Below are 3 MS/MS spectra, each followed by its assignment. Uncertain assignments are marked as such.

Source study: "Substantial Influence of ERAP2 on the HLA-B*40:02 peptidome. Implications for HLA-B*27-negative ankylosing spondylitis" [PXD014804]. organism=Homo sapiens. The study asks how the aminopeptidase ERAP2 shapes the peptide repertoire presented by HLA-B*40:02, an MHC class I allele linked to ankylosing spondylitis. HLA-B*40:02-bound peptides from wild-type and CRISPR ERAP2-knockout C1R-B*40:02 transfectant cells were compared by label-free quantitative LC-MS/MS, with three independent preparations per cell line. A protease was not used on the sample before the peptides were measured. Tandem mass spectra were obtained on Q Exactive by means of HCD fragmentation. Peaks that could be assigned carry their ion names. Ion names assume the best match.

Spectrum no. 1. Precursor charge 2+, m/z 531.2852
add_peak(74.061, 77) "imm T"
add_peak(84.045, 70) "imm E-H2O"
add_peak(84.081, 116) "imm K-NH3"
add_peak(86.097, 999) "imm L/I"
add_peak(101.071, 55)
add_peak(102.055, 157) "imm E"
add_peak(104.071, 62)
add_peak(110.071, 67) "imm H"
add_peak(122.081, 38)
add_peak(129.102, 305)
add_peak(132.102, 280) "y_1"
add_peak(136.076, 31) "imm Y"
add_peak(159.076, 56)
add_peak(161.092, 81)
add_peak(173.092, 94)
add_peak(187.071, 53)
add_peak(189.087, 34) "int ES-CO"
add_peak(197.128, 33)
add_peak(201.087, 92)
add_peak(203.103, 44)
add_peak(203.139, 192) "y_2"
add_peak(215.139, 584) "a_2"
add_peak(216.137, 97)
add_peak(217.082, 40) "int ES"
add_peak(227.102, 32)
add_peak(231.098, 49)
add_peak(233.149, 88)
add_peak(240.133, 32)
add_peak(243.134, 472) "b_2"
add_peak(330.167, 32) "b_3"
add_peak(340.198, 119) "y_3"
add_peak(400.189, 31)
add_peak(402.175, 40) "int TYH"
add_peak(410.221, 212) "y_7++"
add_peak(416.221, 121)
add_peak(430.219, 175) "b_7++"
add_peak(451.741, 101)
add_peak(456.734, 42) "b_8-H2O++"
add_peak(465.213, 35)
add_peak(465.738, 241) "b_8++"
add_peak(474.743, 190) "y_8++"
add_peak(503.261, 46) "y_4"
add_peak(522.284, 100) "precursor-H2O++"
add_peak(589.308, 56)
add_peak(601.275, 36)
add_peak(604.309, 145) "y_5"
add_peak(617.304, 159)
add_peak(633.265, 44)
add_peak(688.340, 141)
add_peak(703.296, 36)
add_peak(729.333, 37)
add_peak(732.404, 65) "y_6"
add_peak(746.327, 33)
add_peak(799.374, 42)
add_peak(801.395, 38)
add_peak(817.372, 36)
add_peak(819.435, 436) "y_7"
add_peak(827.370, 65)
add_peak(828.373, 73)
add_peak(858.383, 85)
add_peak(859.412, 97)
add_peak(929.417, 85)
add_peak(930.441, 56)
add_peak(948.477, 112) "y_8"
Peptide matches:
- LESKTYHAL | confident, 99%
Modified residues: none; Theoretical neutral mass: 1060.5553 Da; Measured neutral mass: 1060.556 Da

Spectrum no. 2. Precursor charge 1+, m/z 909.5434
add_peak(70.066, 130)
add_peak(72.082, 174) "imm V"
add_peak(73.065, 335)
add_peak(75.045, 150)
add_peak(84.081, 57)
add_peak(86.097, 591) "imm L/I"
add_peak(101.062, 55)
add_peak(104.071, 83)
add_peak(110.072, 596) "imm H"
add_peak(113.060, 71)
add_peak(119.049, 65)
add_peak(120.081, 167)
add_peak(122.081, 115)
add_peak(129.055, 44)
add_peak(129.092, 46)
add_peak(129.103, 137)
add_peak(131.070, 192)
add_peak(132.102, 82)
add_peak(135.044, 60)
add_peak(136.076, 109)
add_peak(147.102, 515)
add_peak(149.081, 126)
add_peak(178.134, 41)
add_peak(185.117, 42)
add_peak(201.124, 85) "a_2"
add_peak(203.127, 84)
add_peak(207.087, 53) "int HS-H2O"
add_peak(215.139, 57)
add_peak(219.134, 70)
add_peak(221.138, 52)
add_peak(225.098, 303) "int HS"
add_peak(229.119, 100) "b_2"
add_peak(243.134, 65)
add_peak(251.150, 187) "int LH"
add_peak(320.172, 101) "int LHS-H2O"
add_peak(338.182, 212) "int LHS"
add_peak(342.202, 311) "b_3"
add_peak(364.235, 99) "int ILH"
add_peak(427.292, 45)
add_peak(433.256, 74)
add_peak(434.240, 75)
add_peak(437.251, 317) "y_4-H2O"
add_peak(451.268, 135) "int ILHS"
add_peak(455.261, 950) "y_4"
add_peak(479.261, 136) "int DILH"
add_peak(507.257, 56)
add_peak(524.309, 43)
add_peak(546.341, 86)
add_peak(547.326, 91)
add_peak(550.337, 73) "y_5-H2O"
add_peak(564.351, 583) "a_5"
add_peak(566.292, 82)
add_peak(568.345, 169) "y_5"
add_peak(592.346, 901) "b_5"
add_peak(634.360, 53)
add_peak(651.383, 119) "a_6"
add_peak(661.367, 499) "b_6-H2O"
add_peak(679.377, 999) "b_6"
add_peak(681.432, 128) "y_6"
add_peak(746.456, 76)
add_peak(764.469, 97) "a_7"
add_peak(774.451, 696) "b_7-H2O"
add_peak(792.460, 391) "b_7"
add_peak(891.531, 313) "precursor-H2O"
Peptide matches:
- IDILHSIV | confident, 99%
Modified residues: none; Theoretical neutral mass: 908.5331 Da; Measured neutral mass: 908.536 Da

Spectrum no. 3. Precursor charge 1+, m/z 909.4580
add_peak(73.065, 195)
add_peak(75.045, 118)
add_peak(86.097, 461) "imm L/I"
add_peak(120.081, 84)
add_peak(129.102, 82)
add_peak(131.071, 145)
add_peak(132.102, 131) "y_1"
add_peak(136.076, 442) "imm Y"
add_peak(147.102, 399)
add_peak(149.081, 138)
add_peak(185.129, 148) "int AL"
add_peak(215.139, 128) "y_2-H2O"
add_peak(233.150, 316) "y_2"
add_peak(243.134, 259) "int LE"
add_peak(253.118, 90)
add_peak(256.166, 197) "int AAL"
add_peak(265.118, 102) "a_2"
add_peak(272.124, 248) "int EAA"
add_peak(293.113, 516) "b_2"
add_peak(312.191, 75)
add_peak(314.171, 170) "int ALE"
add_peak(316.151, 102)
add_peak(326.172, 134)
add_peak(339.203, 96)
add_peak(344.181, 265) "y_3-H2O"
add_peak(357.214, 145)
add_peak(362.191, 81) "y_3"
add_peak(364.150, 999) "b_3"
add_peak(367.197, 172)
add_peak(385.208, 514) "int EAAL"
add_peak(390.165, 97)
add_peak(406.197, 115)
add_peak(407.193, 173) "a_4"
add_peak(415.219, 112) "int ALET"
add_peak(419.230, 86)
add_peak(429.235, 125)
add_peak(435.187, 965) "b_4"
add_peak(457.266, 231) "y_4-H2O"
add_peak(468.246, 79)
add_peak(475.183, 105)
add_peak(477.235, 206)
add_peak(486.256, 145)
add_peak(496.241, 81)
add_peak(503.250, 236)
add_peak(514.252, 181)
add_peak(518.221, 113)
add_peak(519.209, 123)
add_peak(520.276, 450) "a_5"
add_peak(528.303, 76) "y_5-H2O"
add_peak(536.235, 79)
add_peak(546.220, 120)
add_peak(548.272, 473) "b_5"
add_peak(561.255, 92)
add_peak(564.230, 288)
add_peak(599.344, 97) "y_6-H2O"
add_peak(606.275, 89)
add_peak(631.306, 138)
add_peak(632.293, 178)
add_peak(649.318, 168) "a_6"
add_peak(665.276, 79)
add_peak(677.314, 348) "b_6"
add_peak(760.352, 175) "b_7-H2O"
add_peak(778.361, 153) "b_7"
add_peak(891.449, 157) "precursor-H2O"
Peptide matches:
- YEAALETI | likely, 80%
- YEALAETL | unlikely, 20%
Different peptides fit this precursor.
Measured neutral mass: 908.451 Da